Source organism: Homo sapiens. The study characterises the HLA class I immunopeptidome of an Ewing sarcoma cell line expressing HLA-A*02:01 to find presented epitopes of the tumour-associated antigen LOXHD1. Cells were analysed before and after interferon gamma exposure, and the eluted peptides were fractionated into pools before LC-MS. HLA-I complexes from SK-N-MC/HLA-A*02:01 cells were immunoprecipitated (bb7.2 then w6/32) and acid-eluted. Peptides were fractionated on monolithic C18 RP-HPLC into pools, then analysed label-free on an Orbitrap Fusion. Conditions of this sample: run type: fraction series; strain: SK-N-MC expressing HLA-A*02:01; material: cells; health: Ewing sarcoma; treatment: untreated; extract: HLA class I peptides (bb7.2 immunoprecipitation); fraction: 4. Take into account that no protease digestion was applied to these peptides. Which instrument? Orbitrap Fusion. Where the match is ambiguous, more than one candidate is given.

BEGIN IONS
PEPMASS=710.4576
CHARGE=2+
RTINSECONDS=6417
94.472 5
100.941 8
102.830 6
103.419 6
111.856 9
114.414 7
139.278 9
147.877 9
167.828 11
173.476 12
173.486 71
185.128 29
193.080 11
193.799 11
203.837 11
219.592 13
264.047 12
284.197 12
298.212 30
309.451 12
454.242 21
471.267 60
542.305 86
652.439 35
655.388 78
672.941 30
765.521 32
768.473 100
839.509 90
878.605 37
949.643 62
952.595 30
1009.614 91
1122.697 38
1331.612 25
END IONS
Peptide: ALLLGLALLAPRAAG - 0.99
Modifications: none
Molecular formula: C66H118N18O16
Precursor mass error: +2.3 ppm
Share of listed intensity explained: 78%
Backbone bonds with an ion: 10 of 14
Neutral mass: 1418.901 Da
Peak assignments: {"b2": 185.13, "internal-LLG": 284.20, "b3": 298.21, "y5-17": 454.24, "y5": 471.27, "y6": 542.31, "b7": 652.44, "y7": 655.39, "b14^2+": 672.94, "b8": 765.52, "y8": 768.47, "y9": 839.51, "b9": 878.61, "b10": 949.64, "y10": 952.60, "y11": 1009.61, "y12": 1122.70}